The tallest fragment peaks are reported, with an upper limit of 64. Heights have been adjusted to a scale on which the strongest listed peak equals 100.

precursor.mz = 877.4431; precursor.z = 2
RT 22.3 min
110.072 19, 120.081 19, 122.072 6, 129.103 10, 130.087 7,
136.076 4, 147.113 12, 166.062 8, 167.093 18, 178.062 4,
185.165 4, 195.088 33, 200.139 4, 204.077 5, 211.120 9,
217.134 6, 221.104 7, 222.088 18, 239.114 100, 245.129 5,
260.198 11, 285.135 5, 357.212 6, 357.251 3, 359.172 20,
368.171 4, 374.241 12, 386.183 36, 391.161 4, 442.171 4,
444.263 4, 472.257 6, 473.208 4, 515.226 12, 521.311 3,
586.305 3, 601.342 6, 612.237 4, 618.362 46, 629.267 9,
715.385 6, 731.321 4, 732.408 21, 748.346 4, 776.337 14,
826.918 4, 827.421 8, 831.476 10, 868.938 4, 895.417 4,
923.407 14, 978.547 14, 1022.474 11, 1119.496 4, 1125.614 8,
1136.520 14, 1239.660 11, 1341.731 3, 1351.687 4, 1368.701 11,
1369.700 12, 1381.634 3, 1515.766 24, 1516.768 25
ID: THFENFFVNPFNLK
Probability: 99%
Chemical formula: C85H116N20O21
Theoretical neutral mass: 1752.8624 Da
Bonds covered: 13 of 13
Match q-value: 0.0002
Organism: Plasmodium falciparum
Precursor neutral mass: 1752.872 Da
Stretches of unproven order: none
Identified fragments:
110.072 19 [imm. H], 120.081 19 [imm. F], 122.072 6 [n/a], 129.103 10 [y1-H2O], 130.087 7 [y1-NH3],
136.076 4 [n/a], 147.113 12 [y1], 166.062 8 [n/a], 167.093 18 [n/a], 178.062 4 [n/a],
185.165 4 [n/a], 195.088 33 [n/a], 200.139 4 [n/a], 204.077 5 [n/a], 211.120 9 [a2],
217.134 6 [internal PF-CO], 221.104 7 [b2-H2O], 222.088 18 [n/a], 239.114 100 [b2], 245.129 5 [internal PF],
260.198 11 [y2], 285.135 5 [internal HF], 357.212 6 [y3-NH3], 357.251 3 [n/a], 359.172 20 [internal NPF],
368.171 4 [b3-H2O], 374.241 12 [y3], 386.183 36 [b3], 391.161 4 [internal FEN], 442.171 4 [n/a],
444.263 4 [n/a], 472.257 6 [internal PFNL], 473.208 4 [n/a], 515.226 12 [b4], 521.311 3 [y4],
586.305 3 [n/a], 601.342 6 [y5-NH3], 612.237 4 [n/a], 618.362 46 [y5], 629.267 9 [b5],
715.385 6 [y6-NH3], 731.321 4 [n/a], 732.408 21 [y6], 748.346 4 [a6], 776.337 14 [b6],
826.918 4 [y13++], 827.421 8 [n/a], 831.476 10 [y7], 868.938 4 [n/a], 895.417 4 [a7],
923.407 14 [b7], 978.547 14 [y8], 1022.474 11 [b8], 1119.496 4 [b9-NH3], 1125.614 8 [y9],
1136.520 14 [b9], 1239.660 11 [y10], 1341.731 3 [n/a], 1351.687 4 [n/a], 1368.701 11 [y11],
1369.700 12 [y11 13C], 1381.634 3 [n/a], 1515.766 24 [y12], 1516.768 25 [y12 13C]

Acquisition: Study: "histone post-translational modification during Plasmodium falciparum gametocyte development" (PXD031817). Sample origin: Plasmodium falciparum 3D7. Proteins were proteolysed with trypsin. Instrument: Q Exactive Plus.